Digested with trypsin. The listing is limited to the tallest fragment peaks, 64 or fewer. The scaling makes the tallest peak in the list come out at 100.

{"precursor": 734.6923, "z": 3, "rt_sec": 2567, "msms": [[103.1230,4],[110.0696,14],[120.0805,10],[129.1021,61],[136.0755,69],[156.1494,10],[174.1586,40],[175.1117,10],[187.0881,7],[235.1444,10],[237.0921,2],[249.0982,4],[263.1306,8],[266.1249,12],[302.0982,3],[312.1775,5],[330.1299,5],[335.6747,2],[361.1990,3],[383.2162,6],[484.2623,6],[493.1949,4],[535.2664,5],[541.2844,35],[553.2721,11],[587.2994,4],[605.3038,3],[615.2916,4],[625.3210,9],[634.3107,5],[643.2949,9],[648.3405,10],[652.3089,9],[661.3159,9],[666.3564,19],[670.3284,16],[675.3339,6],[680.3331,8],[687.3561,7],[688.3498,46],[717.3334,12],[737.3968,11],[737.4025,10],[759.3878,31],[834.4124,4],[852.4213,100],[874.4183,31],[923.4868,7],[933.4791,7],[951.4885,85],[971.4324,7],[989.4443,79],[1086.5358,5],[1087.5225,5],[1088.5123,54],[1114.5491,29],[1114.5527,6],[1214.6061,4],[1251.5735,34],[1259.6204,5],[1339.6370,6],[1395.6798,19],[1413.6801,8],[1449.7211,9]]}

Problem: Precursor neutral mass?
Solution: That works out to 2201.055 Da: (m/z − 1.00728) × 3.

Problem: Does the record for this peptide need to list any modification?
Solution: The answer is yes: deamidation on N12.

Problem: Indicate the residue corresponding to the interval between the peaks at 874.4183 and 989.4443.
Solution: Gap: 115.0260 | Match: asparagine (N) with deamidation | Residue mass: 115.0269

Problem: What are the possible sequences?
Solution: HQLSSLADVYVN[Deamidated]DAFGTAHR (secure)

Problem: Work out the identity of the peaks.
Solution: 110.07 = imm. H | 120.08 = imm. F | 136.08 = imm. Y | 249.10 = b2-NH3 | 266.12 = b2 | 302.10 = int N[Deamidated]DA | 312.18 = y2 | 330.13 = int VN[Deamidated]D | 335.67 = y6-H2O++ | 361.20 = b3-H2O | 383.22 = y3 | 484.26 = y4 | 493.19 = int YVN[Deamidated]D | 535.27 = b5-H2O | 541.28 = y5 | 553.27 = b5 | 648.34 = b6-H2O | 666.36 = b6 | 688.35 = y6 | 737.40 = b7 | 759.39 = y7 | 834.41 = b8-H2O | 852.42 = b8 | 874.42 = y8 | 933.48 = b9-H2O | 951.49 = b9 | 971.43 = y9-H2O | 989.44 = y9 | 1088.51 = y10 | 1114.55 = b10 | 1251.57 = y11

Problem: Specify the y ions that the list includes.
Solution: y2, y3, y4, y5, y6, y7, y8, y9, y10 and y11.

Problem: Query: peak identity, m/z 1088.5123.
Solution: m/z: 1088.5123 | Ion: y10 | Description: the last 10 residues (VNDAFGTAHR), charge 1+

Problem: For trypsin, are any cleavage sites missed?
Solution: None were missed.

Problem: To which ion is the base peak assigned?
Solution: m/z 852.4213 corresponds to b8, i.e. the first 8 residues (HQLSSLAD), charge 1+.